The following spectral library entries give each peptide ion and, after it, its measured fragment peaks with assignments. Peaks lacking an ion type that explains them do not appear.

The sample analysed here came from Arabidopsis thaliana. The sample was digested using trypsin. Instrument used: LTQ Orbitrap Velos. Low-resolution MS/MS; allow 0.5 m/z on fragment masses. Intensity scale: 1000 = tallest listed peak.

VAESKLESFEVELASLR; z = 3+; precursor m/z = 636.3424
375.3, 577 <y(3)>
376.3, 152 <y(3) 13C>
446.4, 754 <y(4)>
447.4, 180 <y(4) 13C>
459.1, 270 <y(8)²⁺>
531.0, 265 <y(14)-H2O³⁺ or y(14)-NH3³⁺>
559.5, 446 <y(5)>
610.5, 348 <b(11)²⁺ or b(6)-H2O>
674.8, 632 <b(12)²⁺>
688.4, 639 <y(6)>
731.5, 496 <b(13)²⁺>
757.6, 320 <b(7)>
767.3, 726 <b(14)²⁺>
787.5, 299 <y(7)>
869.2, 583 <y(15)²⁺>
904.9, 277 <y(16)²⁺>
916.7, 1000 <y(8)>
917.6, 563 <y(8) 13C>
How sure: near certain, 99%

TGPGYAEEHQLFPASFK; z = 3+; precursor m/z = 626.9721
549.3, 61 <y(5)>
574.5, 1000 <y(15)³⁺>
592.4, 74 <b(11)²⁺>
593.4, 127 <y(16)³⁺ or y(10)-H2O²⁺>
696.3, 58 <y(6)>
702.6, 96 <y(12)²⁺>
812.5, 74 <y(14)²⁺>
889.5, 21 <y(16)²⁺>
How sure: near certain, 99%

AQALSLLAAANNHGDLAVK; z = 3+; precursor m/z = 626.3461
200.1, 46 <b(2)>
271.1, 51 <b(3)>
384.3, 24 <b(4)>
454.2, 27 <b(5)-NH3>
555.4, 67 <y(11)²⁺>
591.0, 141 <y(12)²⁺>
647.5, 143 <y(13)²⁺>
697.6, 26 <b(7)>
704.1, 82 <y(14)²⁺>
747.6, 314 <y(15)²⁺>
804.1, 284 <y(16)²⁺>
839.6, 1000 <y(17)²⁺ or b(9)>
How sure: near certain, 99%